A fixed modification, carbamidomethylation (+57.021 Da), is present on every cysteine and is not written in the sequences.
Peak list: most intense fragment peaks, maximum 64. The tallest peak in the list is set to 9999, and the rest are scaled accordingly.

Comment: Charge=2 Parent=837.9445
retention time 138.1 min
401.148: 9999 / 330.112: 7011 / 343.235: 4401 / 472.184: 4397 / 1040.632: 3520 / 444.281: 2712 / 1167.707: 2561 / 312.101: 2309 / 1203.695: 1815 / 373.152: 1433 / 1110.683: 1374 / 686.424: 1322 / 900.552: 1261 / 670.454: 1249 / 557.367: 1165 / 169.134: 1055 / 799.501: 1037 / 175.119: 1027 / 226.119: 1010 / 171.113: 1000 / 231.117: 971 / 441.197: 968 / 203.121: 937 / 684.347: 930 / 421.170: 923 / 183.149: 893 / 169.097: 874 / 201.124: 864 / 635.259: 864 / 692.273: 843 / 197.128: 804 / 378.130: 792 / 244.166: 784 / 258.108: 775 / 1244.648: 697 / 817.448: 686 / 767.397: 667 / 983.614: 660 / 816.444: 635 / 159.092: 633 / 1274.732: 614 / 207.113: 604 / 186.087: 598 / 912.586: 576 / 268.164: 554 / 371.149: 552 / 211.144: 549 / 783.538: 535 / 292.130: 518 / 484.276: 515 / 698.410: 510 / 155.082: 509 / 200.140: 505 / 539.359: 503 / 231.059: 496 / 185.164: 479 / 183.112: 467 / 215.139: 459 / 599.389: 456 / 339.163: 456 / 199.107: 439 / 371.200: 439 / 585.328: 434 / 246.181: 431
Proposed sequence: (pyro)-QSMAAYGAEIILTPVK (very strong)
PTMs: cyclisation to pyroglutamate on the N-terminus; Elemental formula: C76H123N17O23S; Monoisotopic mass: 1673.8698 Da; Precursor mass error: +2.7 ppm; Explained intensity: 64%; Backbone bonds with an ion: 12 of 15; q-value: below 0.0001; From protein: Cysteine synthase (cysM, Q1LQF9)
Marked peaks:
401.148: 9999 <b4> / 330.112: 7011 <b3> / 343.235: 4401 <y3> / 472.184: 4397 <b5> / 1040.632: 3520 <y10> / 444.281: 2712 <y4> / 1167.707: 2561 <?> / 312.101: 2309 <b3-H2O> / 1203.695: 1815 <y11> / 373.152: 1433 <a4> / 1110.683: 1374 <?> / 686.424: 1322 <?> / 900.552: 1261 <?> / 670.454: 1249 <y6> / 557.367: 1165 <y5> / 169.134: 1055 <PV-CO internal> / 799.501: 1037 <?> / 175.119: 1027 <?> / 226.119: 1010 <?> / 171.113: 1000 <TP-CO internal> / 231.117: 971 <?> / 441.197: 968 <?> / 203.121: 937 <?> / 684.347: 930 <?> / 421.170: 923 <YGAE internal> / 183.149: 893 <?> / 169.097: 874 <?> / 201.124: 864 <?> / 635.259: 864 <b6> / 692.273: 843 <b7> / 197.128: 804 <PV internal> / 378.130: 792 <?> / 244.166: 784 <?> / 258.108: 775 <GAE internal> / 1244.648: 697 <?> / 817.448: 686 <?> / 767.397: 667 <?> / 983.614: 660 <y9> / 816.444: 635 <?> / 159.092: 633 <?> / 1274.732: 614 <y12> / 207.113: 604 <?> / 186.087: 598 <?> / 912.586: 576 <y8> / 268.164: 554 <?> / 371.149: 552 <?> / 211.144: 549 <?> / 783.538: 535 <y7> / 292.130: 518 <AYG internal> / 484.276: 515 <?> / 698.410: 510 <?> / 155.082: 509 <?> / 200.140: 505 <?> / 539.359: 503 <y5-H2O> / 231.059: 496 <?> / 185.164: 479 <?> / 183.112: 467 <?> / 215.139: 459 <LT internal> / 599.389: 456 <?> / 339.163: 456 <?> / 199.107: 439 <TP internal> / 371.200: 439 <?> / 585.328: 434 <?> / 246.181: 431 <y2>

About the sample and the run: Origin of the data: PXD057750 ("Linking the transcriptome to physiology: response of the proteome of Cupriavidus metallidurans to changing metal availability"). organism=Cupriavidus metallidurans CH34. Sample details: medium: Tris-buffered mineral salt medium with sodium gluconate. The protease used was trypsin. Instrument = Orbitrap Exploris 480; fragmentation = HCD.